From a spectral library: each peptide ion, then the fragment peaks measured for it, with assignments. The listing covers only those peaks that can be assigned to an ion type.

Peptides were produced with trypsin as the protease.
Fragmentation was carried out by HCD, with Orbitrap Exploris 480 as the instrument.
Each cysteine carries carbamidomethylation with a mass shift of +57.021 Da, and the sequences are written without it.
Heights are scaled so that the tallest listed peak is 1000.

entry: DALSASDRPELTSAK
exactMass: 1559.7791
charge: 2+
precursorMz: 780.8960
mz: [129.102, 130.086, 147.113, 159.077, 187.071, 218.149, 300.156, 305.182, 369.176, 387.186, 406.227, 440.215, 519.312, 631.320, 660.279, 687.863, 723.381, 745.411, 771.891, 816.377, 901.508, 1016.526, 1042.474, 1103.570, 1155.564, 1174.611, 1244.600, 1256.606, 1261.638, 1343.633, 1414.685]
intensity: [680, 327, 1000, 282, 713, 597, 505, 733, 232, 343, 390, 225, 259, 329, 158, 465, 673, 246, 675, 321, 586, 156, 400, 554, 408, 398, 168, 480, 952, 447, 832]
ann: ["y1-H2O", "y1-NH3", "y1", "a2", "b2", "y2", "b3", "y3", "b4-H2O", "b4", "y4", "b5-H2O", "y5", "y12²⁺", "b7", "y13²⁺", "y14²⁺", "y7", "precursor-H2O²⁺", "b8", "y8", "y9", "b10", "y10", "b11", "y11", "y12-NH3", "b12", "y12", "b13", "b14"]
Estimated probability: 99%